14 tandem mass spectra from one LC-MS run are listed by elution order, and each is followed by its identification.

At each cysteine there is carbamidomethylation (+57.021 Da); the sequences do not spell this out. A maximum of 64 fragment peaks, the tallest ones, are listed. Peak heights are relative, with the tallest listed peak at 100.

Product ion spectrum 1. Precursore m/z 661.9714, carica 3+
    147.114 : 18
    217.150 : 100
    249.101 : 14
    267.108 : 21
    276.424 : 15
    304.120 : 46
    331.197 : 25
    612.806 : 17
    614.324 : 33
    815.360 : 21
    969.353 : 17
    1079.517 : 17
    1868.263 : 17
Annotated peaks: 147.114 y1; 249.101 b2-18; 267.108 b2; 331.197 y3; 969.353 b8
Assignment: HEEQSNEDTRVAEQPSK [highly likely]

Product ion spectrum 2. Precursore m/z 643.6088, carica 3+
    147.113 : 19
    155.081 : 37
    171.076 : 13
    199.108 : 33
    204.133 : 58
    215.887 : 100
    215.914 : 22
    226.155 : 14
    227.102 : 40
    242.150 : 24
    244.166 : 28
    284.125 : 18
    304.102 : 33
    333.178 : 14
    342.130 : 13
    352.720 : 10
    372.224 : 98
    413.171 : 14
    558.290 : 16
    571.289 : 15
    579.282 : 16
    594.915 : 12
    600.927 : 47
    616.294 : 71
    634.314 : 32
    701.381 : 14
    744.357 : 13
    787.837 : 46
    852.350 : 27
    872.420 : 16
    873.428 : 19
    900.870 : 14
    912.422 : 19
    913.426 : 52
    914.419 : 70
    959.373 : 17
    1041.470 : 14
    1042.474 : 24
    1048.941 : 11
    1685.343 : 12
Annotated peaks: 147.113 y1; 204.133 y2; 284.125 internal-GPE; 333.178 y3; 342.130 internal-PED; 600.927 y17(3+); 616.294 y6; 744.357 y8; 787.837 y15(2+); 852.350 y16(2+); 900.870 y17(2+); 912.422 y10-18
Assignment: AGPEDDEERGEGAPGEEGK [highly likely]

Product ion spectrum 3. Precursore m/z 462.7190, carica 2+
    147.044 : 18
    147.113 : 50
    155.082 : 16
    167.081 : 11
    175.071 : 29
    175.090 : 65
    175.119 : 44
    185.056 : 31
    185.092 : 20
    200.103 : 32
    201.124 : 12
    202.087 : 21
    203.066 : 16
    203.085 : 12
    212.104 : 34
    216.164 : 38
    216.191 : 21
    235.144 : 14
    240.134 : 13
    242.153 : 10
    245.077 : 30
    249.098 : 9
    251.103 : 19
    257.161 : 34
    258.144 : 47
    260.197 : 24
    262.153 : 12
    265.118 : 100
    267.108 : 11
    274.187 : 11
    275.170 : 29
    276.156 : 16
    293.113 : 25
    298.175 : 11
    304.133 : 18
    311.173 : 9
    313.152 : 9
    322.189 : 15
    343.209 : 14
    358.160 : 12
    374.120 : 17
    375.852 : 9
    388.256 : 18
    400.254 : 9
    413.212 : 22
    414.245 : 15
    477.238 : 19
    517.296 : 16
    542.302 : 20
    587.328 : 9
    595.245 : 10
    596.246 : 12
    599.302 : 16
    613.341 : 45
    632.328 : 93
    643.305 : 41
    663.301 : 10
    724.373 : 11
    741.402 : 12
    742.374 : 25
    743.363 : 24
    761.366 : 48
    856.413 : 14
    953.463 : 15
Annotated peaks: 147.113 y1; 257.161 y2-18; 258.144 y2-17; 265.118 a2; 275.170 y2; 293.113 b2; 358.160 internal-DEI; 374.120 internal-EDE; 388.256 y3; 517.296 y4; 632.328 y5; 743.363 y6-18; 761.366 y6
Assignment: YEDEIQK [almost certain]
Probably co-isolated: AMDDPNVTEHEK/3 at m/z 462.54, with 203.085 b2; 276.156 y2; 413.212 y3; 643.305 y5; 742.374 y6; 856.413 y7; 953.463 y8

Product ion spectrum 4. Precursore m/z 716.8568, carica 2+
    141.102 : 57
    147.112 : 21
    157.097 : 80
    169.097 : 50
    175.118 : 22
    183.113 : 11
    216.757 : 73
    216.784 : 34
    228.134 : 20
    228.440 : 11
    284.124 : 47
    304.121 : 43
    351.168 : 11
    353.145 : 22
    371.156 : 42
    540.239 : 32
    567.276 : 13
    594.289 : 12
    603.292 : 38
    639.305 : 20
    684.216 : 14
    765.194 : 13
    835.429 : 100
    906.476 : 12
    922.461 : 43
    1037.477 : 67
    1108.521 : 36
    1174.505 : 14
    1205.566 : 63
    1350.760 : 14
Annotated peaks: 141.102 internal-AP-28; 157.097 b2; 169.097 internal-AP; 175.118 y1; 228.134 b3; 284.124 internal-PAD; 371.156 internal-PADS; 540.239 y4; 567.276 internal-PADSPV; 594.289 y11-18(2+); 603.292 y11(2+); 639.305 y5; 835.429 y7; 922.461 y8; 1037.477 y9; 1108.521 y10; 1205.566 y11
Assignment: GVAPADSPVVYSDR [almost certain]

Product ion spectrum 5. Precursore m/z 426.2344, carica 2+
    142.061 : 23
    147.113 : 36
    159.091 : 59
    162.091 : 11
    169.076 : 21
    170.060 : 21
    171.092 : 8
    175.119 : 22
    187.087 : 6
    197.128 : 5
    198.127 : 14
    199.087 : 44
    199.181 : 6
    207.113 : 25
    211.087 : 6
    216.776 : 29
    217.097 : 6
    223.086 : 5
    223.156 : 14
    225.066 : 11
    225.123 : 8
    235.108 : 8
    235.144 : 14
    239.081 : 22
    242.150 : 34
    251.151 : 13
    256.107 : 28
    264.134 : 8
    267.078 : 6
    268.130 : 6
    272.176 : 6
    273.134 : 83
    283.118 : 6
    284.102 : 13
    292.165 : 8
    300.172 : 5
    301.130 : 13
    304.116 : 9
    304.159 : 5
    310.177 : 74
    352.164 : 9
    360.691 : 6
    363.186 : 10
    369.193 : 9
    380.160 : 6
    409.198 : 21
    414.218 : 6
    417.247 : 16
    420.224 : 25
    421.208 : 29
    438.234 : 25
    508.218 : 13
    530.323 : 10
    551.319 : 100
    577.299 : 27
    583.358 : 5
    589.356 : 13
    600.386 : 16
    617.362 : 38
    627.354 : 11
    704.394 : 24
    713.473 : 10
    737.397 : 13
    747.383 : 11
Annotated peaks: 175.119 y1; 207.113 a2; 217.097 b2-18; 235.108 b2; 304.159 y2; 417.247 y3; 617.362 y5; 704.394 y6
Assignment: FSSLIER [highly likely]

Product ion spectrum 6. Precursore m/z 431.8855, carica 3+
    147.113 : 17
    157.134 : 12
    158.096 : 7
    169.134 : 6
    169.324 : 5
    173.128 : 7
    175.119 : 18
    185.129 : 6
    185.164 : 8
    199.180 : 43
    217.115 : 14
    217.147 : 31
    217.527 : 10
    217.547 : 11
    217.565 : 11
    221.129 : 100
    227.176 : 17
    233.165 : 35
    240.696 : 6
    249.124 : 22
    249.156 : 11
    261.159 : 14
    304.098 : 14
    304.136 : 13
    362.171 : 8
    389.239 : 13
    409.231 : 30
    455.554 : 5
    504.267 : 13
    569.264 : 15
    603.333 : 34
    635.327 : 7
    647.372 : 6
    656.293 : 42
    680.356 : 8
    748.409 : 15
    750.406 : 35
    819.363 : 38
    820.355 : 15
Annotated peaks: 175.119 y1; 221.129 a2; 249.124 b2; 409.231 y3; 569.264 y4; 656.293 y5; 819.363 y6
Assignment: TFLLYSCPHR [almost certain]

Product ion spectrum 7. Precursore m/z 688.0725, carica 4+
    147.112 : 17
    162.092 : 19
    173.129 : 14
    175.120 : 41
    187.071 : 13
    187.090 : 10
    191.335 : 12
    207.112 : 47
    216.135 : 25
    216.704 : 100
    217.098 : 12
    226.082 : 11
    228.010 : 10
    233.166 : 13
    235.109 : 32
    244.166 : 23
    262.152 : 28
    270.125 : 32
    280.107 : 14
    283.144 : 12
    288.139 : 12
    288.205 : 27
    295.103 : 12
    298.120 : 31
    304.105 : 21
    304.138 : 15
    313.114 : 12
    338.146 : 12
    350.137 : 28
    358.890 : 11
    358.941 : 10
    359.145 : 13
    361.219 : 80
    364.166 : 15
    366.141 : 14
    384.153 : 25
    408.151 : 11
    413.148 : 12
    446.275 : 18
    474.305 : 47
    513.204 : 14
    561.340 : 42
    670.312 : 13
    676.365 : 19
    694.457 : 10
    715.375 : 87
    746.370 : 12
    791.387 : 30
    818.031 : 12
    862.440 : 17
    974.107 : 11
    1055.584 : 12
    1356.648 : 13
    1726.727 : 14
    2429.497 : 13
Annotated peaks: 175.120 y1; 207.112 a2; 217.098 b2-18; 235.109 b2; 262.152 y2; 361.219 y3; 364.166 b3-18; 474.305 y4; 561.340 y5; 676.365 y6; 791.387 y7
Assignment: FSFLSKPVDENHQQDGEDDSLVSR [highly likely]

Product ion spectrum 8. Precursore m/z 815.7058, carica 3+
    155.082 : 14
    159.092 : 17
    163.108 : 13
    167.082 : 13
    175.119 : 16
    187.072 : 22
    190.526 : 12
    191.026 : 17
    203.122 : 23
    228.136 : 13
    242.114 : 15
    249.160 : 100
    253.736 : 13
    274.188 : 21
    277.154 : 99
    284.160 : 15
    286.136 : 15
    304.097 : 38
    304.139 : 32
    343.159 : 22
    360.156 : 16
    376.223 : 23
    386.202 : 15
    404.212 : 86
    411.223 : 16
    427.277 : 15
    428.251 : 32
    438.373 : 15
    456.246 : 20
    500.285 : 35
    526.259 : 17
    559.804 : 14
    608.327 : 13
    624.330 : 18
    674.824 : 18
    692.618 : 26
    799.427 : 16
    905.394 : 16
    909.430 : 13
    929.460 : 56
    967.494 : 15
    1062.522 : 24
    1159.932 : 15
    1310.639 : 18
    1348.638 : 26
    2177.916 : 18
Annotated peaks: 175.119 y1; 249.160 a2; 274.188 y2; 277.154 b2; 360.156 internal-VME; 376.223 b3; 386.202 y3-17; 500.285 y4; 674.824 y12(2+); 799.427 y7; 905.394 y16(2+); 1348.638 y12
Assignment: LYVMEMSDQPGEHELGEPEVR [highly likely]

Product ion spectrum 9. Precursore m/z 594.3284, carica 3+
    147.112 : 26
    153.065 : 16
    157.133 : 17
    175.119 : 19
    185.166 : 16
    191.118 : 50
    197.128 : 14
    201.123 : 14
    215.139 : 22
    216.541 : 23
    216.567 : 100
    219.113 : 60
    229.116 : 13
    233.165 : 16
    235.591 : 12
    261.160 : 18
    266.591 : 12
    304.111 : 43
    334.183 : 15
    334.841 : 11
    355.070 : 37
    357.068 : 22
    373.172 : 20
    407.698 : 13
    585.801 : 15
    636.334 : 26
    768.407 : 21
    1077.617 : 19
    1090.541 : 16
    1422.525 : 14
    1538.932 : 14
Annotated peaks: 175.119 y1; 191.118 a2; 219.113 b2; 373.172 internal-TGVD; 768.407 y7; 1077.617 y10
Assignment: AFLTGVDPVLGHQLSAR [highly likely]

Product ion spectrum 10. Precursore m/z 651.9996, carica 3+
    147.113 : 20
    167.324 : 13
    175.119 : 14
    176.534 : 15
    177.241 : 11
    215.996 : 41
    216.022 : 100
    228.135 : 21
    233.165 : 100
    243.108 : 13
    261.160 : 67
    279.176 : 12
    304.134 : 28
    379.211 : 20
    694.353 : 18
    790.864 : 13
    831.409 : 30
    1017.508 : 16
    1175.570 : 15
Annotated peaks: 175.119 y1; 228.135 internal-LN; 233.165 a2; 243.108 internal-NQ; 261.160 b2; 379.211 y3; 694.353 y6; 790.864 y14(2+); 831.409 y7; 1017.508 y9; 1175.570 y11
Assignment: LFLNQYSASVHSLDGFR [almost certain]

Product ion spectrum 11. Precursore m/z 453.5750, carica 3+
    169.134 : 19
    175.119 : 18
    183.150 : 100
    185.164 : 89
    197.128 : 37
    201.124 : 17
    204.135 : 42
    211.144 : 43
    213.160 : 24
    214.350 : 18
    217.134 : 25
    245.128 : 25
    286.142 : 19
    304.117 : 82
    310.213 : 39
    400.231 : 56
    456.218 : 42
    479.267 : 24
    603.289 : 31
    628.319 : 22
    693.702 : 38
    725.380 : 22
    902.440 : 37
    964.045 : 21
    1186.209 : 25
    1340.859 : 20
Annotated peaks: 204.135 y2; 217.134 a2; 245.128 b2; 286.142 internal-VAD; 310.213 internal-PLV; 456.218 y4; 603.289 y5; 902.440 y8
Assignment: FPLVADLFHDGK [highly likely]

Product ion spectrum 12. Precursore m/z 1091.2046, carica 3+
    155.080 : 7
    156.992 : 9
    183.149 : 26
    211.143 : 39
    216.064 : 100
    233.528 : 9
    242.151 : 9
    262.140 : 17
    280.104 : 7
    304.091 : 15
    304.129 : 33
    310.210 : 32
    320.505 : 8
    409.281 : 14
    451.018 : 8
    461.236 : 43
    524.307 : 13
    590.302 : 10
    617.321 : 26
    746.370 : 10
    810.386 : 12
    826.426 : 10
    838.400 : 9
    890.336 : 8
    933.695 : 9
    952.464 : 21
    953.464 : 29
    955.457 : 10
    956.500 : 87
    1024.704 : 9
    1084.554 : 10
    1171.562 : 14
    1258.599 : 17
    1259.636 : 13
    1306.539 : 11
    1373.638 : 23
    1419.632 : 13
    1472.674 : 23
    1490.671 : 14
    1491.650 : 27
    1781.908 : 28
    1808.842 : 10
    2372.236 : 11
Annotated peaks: 242.151 b2; 262.140 y2; 310.210 internal-PLV; 409.281 internal-PLVV; 461.236 y4; 524.307 internal-PLVVD; 590.302 b5; 617.321 y6; 746.370 y7; 956.500 y9; 1084.554 y10; 1306.539 b12; 1373.638 y13; 1419.632 b13; 1472.674 b14-18; 1490.671 b14; 1781.908 y17
Assignment: LQSFNSSEDSPNLAPLVVDSSQPLEGVAQDK [highly likely]

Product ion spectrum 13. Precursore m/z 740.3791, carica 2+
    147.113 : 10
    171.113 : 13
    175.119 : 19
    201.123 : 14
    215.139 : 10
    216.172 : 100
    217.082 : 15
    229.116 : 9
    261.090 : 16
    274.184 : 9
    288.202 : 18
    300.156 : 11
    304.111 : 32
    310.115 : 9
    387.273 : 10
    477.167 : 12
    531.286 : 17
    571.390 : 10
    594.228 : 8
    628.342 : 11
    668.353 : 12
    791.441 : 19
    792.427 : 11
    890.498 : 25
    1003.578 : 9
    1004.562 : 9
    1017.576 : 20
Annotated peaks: 175.119 y1; 217.082 b2; 288.202 y2; 477.167 b4; 531.286 y4; 791.441 y6; 890.498 y7; 1003.578 y8
Assignment: SEMEIVFLENLR [almost certain]

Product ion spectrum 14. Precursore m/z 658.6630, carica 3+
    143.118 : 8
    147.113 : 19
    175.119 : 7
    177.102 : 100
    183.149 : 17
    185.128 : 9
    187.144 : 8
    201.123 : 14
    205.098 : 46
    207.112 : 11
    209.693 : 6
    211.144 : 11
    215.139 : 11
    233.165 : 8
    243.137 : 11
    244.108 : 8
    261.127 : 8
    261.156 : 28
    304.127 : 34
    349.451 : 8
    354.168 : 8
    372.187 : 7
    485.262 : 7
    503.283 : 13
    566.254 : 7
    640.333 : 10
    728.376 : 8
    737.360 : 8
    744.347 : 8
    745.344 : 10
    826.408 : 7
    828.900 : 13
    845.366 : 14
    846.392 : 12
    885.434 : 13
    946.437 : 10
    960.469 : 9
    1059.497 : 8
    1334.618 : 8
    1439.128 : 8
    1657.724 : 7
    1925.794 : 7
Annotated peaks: 147.113 y1; 177.102 a2; 201.123 internal-LS; 205.098 b2; 243.137 y4-18(2+); 261.156 y2; 372.187 y3-18; 485.262 y4-18; 503.283 y4; 640.333 y5; 826.408 y7; 828.900 y14(2+); 885.434 y15(2+); 1334.618 b12
Assignment: GFLSDLRDMLDAHLENK [highly likely]

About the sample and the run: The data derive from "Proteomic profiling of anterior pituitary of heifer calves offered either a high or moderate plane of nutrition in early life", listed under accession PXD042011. The biological source of the sample is Bos taurus. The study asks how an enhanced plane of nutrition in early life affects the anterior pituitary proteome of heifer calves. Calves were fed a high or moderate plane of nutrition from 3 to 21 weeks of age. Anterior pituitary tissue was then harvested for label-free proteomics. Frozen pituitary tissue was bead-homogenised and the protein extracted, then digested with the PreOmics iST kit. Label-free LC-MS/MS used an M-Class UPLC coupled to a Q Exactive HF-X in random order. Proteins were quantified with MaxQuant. Experimental condition: material: anterior pituitary; time: 21 weeks of age. The proteins underwent trypsin digestion. Fragmentation mode: HCD.